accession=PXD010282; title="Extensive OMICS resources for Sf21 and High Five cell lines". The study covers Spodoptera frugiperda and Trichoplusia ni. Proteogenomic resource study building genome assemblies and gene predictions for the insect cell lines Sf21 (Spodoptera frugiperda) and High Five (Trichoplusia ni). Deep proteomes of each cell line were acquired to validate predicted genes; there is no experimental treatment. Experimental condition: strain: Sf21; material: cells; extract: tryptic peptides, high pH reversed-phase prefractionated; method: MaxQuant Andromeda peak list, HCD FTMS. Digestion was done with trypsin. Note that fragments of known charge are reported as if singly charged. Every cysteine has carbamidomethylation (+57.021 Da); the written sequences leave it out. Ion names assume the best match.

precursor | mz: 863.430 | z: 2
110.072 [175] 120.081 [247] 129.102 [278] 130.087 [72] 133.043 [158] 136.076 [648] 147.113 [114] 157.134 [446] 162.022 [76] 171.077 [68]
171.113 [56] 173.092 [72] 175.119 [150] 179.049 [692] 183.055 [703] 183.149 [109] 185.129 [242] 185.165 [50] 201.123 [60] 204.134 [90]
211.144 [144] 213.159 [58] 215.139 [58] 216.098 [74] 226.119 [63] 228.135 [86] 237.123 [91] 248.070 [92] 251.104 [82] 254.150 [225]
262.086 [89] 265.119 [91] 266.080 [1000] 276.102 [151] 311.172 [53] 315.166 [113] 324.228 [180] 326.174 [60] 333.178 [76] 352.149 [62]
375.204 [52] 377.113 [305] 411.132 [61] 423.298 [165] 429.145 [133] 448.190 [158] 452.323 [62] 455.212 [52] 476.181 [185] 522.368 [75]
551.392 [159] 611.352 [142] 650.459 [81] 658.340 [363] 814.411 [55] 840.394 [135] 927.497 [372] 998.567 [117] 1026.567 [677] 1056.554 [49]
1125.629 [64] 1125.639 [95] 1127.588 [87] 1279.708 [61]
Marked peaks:
- 133.043: a1
- 136.076: imm Y
- 171.113: int(VA)
- 173.092: int(AT)
- 179.049: y1
- 183.149: int(PL-CO)
- 185.165: int(LV-CO)
- 211.144: int(PL)
- 213.159: int(LV)
- 237.123: int(TY-CO)
- 248.070: y2-H2O
- 251.104: int(YS)
- 262.086: b2
- 265.119: int(TY)
- 266.080: y2
- 324.228: int(PLL)
- 352.149: int(TYS)
- 377.113: b3
- 411.132: y3-H2O
- 423.298: int(PLLV)
- 429.145: y3
- 452.323: int(KPLL)
- 476.181: b4
- 522.368: int(PLLVV)
- 814.411: b7
- 927.497: b8
- 998.567: a9
- 1026.567: b9
- 1125.629: b10
- 1279.708: b12-H2O
Top hit: CTDVKPLLVVATYSC [near certain]
Modified residues: only the fixed ones
Formula: C75H124N18O24S2
Share of listed intensity explained: 54%
Backbone bonds with an ion: 10 of 14
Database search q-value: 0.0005
Protein: DNA replication licensing factor MCM7 (LOC118262492, A0A2H1V398)
Location: 171-185
Observed mass: 1724.845 Da
Specificity: one end was not made by the enzyme
Order not shown by the fragments: C1-T2, K5-L7, A11-T12